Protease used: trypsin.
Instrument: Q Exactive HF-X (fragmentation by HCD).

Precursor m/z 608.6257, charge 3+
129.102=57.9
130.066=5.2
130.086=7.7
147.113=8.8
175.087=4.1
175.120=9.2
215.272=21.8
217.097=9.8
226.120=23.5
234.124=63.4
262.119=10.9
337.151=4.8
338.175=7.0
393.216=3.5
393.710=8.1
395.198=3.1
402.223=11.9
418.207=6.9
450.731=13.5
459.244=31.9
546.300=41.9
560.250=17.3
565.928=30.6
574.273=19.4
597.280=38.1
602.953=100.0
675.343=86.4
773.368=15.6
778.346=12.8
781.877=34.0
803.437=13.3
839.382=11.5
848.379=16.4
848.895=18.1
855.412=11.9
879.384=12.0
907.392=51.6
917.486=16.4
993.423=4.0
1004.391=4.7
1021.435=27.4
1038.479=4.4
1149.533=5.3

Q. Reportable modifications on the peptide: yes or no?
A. No, none to report.

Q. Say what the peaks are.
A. 147.113 = y1 +K; 546.300 = y4 +NRE; 675.343 = y5 +E; 338.175 = y5²⁺; 803.437 = y6 +K; 402.223 = y6²⁺; 917.486 = y7 +N; 459.244 = y7²⁺; 781.877 = y13²⁺; 855.412 = y14²⁺ +F; 262.119 = b2 +NF; 778.346 = b7; 907.392 = b8 +E; 1021.435 = b9 +N; 1149.533 = b10 +K; 839.382 = b14²⁺; 129.102 = y1-H2O; 130.086 = y1-NH3; 393.216 = y6-H2O²⁺; 393.710 = y6-NH3²⁺; 450.731 = y7-NH3²⁺; 773.368 = y13-NH3²⁺; 234.124 = a2; 602.953 = precursor-NH3³⁺

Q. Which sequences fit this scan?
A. NFGRESSENKENREK
Chance of being right: 0.99

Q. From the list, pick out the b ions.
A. b2, b7, b8, b9, b10 and b14.

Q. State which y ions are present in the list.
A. y1, y4, y5, y6, y7, y13 and y14.

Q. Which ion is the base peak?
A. That's precursor-NH3³⁺ at m/z 602.953, in other words the whole peptide after loss of ammonia.

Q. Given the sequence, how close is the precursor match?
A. With a calculated m/z of 608.6259, the error comes to -0.3 ppm.